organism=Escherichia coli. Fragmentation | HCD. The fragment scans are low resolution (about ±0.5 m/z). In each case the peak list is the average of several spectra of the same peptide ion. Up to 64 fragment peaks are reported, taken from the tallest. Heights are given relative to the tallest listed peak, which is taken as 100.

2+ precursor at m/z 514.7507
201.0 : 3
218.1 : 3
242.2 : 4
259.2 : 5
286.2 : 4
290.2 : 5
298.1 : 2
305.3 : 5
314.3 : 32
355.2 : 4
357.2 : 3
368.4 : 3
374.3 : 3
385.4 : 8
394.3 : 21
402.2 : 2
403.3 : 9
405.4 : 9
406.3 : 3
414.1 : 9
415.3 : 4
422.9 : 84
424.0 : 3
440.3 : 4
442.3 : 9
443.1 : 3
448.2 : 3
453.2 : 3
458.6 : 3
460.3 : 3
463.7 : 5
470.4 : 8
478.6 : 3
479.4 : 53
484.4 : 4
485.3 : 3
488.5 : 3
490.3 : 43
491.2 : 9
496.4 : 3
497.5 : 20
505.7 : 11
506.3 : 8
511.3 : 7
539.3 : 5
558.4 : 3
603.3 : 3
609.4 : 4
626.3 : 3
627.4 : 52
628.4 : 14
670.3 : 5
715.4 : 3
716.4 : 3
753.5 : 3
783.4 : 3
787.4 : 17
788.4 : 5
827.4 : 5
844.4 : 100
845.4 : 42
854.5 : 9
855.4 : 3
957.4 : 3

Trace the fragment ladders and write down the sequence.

The 2+ precursor ion, m/z 514.7507, has neutral mass 1027.487 Da.

y ladder, starting at 19.018 for water plus a proton, read from the C-terminus:
y2 290.2: +271.2 = tentatively D + R, order unknown
y3 403.3: +113.1 = L/I
y4 490.3: +87.0 = S
y5 627.4: +137.1 = H
y ion 787.4: +160.0 = tentatively C + G, order unknown
y ion 844.4: +57.0 = G
y ion 957.4: +113.0 = L/I
From the last y ion to the whole peptide (MH+): 71.1 = A

b ladder (N-terminus first), start = proton (1.007):
b ion 242.2: +241.2 = tentatively K/Q + L/I, order unknown
b ion 402.2: +160.0 = tentatively C + G, order unknown
b ion 539.3: +137.1 = H
b ion 626.3: +87.0 = S
b ion 854.5: +228.2 = tentatively D + L/I, or E + V, or M + P, or N + N, order unknown
Gap from the last b ion to MH+ - H2O: 156.0 = R

Between the cleavages of b 854.5 and y 290.2, by the precursor mass: 115.2 = D

So far the sequence reads ALG<gap 160.0>HSLDR, with masses in place of the unread parts. Any L could be I.

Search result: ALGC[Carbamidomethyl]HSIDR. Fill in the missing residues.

160.0 Da is C[Carbamidomethyl], whose residues add up to 160.031.
Whole peptide: calculated 1027.487 Da, measured 1027.487.

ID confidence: 0.99
Identified fragments: b3 at 242.2; y2 at 290.2; y5++ at 314.3; y6-H2O++ or y3-H2O at 385.4; y6++ at 394.3; b4 at 402.2; y3 at 403.3; y7++ at 422.9; y8++ at 479.4; y4 at 490.3; y4 isotope at 491.2; prec-H2O++ at 505.7; b5 at 539.3; y5-H2O at 609.4; b6 at 626.3; y5 at 627.4; y5 isotope at 628.4; y6 at 787.4; y6 isotope at 788.4; y7-NH3 at 827.4; y7 at 844.4; y7 isotope at 845.4; b8 at 854.5; b8 isotope at 855.4; y8 at 957.4